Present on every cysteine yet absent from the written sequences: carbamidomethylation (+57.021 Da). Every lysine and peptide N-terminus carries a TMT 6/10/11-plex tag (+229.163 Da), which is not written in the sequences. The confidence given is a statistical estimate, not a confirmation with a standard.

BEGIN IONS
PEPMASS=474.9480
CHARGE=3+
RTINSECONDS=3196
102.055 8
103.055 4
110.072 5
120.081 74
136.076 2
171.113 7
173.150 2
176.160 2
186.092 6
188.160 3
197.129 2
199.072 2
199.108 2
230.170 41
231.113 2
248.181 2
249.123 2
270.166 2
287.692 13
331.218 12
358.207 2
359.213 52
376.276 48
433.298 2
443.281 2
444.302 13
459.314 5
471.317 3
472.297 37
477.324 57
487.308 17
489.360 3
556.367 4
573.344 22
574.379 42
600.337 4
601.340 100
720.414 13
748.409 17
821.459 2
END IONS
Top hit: EIEFTPTK
Assignment confidence: 0.99
PTMs: only the fixed ones
Formula: C60[13C]8H109N11[15N]2O19
Monoisotopic mass: 1421.8172 Da
Explained intensity: 89%
Protein: Acetyl-CoA carboxylase 2 (Acacb, E9Q4Z2)
Position in protein: 2023-2030
Protein's organism: Mus musculus
Peaks accounted for:
imm(E): 102.055
imm(F): 120.081
internal TP-CO: 171.113
internal TP: 199.108
whole tag: 230.170
internal FT-H2O: 231.113
internal FT: 249.123
y3++: 287.692
a1: 331.218
b1: 359.213
y1: 376.276
a2: 444.302
y2-H2O: 459.314
b2: 472.297
y2: 477.324
y3-H2O: 556.367
a3: 573.344
y3: 574.379
b3: 601.340
a4: 720.414
b4: 748.409

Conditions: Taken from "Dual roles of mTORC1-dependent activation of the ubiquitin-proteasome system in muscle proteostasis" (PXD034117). Source organism: Mus musculus. Sample conditions: material: skeletal muscle. Protease: trypsin. MS/MS acquired on Q Exactive HF.